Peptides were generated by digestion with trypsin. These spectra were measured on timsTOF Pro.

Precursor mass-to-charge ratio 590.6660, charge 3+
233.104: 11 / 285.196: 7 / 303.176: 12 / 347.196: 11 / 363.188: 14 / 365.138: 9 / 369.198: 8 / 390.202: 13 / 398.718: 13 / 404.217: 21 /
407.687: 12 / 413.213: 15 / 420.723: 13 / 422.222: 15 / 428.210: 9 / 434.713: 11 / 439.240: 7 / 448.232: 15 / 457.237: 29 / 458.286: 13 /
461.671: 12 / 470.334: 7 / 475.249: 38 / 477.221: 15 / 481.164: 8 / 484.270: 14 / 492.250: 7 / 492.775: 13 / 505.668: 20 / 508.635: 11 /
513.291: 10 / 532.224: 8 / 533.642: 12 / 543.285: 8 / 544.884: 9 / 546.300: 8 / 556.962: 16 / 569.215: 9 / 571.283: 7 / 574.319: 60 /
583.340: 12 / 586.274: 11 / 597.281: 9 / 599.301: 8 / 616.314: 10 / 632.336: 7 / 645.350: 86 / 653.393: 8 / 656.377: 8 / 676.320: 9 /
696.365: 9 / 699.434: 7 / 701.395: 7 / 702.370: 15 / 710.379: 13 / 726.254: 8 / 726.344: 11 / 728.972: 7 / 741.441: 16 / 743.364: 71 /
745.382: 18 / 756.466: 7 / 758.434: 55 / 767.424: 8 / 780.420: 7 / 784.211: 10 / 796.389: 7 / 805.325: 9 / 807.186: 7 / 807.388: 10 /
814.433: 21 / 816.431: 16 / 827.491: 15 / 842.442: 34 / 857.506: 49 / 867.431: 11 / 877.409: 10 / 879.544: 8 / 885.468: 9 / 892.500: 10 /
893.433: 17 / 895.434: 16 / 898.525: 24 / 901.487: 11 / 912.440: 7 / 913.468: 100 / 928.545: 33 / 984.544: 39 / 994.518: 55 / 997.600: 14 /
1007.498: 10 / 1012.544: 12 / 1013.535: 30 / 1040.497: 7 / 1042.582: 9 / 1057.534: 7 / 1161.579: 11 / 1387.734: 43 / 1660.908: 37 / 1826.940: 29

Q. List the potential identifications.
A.
#1 EELRSQVAVLAVAGAEK (99%)

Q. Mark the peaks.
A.
347.20: y3
363.19: b6-H2O²⁺
404.22: y4
413.21: b7-NH3²⁺
448.23: b8-H2O²⁺
457.24: b8²⁺
475.25: y5
574.32: y6
645.35: y7
726.34: b6-NH3
743.36: b6
758.43: y8
814.43: a7
842.44: b7
857.51: y9
913.47: b8
928.55: y10
984.54: a9
994.52: b9-H2O
1012.54: b9

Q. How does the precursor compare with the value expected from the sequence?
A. Theoretical m/z = 590.6634, thus error = +4.4 ppm.

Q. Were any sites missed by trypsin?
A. 1 missed: after R4.

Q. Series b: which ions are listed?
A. b6, b7, b8 and b9.

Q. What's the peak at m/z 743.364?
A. It is b6 at m/z 743.364: the first 6 residues (EELRSQ), charge 1+.